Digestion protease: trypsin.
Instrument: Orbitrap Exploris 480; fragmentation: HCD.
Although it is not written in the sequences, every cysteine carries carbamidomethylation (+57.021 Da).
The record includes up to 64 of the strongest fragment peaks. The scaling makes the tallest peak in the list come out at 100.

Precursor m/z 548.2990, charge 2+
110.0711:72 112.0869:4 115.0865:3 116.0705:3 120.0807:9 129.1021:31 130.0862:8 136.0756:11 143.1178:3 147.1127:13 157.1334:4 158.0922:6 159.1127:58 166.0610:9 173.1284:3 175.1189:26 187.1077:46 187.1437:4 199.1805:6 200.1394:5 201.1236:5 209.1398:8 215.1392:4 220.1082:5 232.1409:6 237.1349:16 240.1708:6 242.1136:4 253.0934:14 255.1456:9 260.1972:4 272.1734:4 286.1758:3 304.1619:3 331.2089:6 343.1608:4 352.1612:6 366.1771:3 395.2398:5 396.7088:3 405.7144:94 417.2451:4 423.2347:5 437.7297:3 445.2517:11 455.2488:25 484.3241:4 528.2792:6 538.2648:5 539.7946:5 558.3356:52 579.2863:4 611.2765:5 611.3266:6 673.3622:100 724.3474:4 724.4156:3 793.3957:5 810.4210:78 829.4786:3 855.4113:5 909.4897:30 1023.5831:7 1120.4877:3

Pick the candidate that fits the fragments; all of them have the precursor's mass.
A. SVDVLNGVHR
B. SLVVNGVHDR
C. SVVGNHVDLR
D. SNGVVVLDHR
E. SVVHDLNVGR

Answer: E
Matched ions (b and y): 4 for A, 2 for B, 7 for C, 1 for D and 14 for E.

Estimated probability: 0.99
Interpreted peaks:
110.0711,H immonium
112.0869,R-NH3 immonium
158.0922,y1-NH3
159.1127,a2
175.1189,y1
187.1077,b2
209.1398,VH-CO internal
232.1409,y2
237.1349,VH internal
253.0934,HD internal
286.1758,b3
331.2089,y3
343.1608,DLN internal
352.1612,VHD internal
366.1771,HDL internal
395.2398,a4
396.7088,y7-H2O^2
405.7144,y7^2
423.2347,b4
445.2517,y4
455.2488,y8^2
538.2648,b5
558.3356,y5
673.3622,y6
793.3957,y7-NH3
810.4210,y7
909.4897,y8